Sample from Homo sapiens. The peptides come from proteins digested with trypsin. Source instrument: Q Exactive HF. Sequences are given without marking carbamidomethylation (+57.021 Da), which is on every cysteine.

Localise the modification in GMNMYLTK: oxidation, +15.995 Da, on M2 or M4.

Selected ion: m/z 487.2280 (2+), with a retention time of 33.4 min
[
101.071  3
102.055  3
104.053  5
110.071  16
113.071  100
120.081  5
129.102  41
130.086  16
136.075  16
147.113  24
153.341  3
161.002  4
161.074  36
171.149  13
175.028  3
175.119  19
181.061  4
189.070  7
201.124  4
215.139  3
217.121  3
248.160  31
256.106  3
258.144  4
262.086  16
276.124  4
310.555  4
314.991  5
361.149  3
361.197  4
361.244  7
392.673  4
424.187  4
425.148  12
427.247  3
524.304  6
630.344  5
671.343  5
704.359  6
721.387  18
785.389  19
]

Placement on M4 fits b2 at 189.070, y5 at 671.343 and y6 at 785.389; placement on M2 does not. The modified site is M4, giving GMNM(+15.99)YLTK.

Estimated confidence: 99%
Ions assigned:
129.102  y1-H2O
161.074  a2
248.160  y2
147.113  y1
785.389  y6
721.387  y6-CH4SO
130.086  y1-NH3
136.075  Imm-Y
425.148  int NM(+15.99)Y
189.070  b2
361.244  y3
524.304  y4
104.053  Imm-M
671.343  y5
424.187  int M(+15.99)YL